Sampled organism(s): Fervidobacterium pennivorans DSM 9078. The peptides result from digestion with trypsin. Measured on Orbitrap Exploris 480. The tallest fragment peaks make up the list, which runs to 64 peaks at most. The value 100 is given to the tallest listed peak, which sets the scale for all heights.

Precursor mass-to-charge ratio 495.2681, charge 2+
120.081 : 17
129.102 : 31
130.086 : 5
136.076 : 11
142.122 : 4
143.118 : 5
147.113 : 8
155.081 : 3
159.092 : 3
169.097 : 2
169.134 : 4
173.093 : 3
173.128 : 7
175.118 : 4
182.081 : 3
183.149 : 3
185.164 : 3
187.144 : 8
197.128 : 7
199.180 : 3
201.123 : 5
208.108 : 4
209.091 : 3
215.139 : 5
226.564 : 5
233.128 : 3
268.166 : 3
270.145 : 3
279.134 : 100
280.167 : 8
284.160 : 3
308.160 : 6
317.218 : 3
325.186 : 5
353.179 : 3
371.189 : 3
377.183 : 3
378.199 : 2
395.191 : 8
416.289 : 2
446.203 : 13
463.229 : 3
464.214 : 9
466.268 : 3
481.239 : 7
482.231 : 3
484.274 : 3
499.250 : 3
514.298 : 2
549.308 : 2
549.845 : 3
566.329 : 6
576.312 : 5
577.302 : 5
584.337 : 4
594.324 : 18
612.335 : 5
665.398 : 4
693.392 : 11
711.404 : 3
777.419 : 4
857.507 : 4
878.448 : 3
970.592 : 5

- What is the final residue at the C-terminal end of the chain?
  Tyrosine, symbol Y.

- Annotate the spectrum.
  182.081 y1 +Y, 279.134 y2 +P, 378.199 y3 +V, 325.186 b3 +QPV, 499.250 b5 +SS, 612.335 b6 +I, 711.404 b7 +V, 208.108 b2-H2O, 209.091 b2-NH3, 308.160 b3-NH3, 395.191 b4-NH3, 481.239 b5-H2O, 594.324 b6-H2O, 693.392 b7-H2O, 584.337 a6, 169.134 int. PV-CO, 173.128 int. SI-CO, 197.128 int. PV, 201.123 int. SI, 284.160 int. PVS, 371.189 int. PVSS, 484.274 int. PVSSI, 136.076 imm Y

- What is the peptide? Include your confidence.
  QPVSSIVPY
Certainty: 99%

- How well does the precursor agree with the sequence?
  Calculation gives m/z 495.2687, hence an error of -1.3 ppm.

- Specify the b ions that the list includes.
  b3, b5, b6 and b7.

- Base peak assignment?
  Peak at m/z 279.134, assigned y2: the last 2 residues (PY), charge 1+.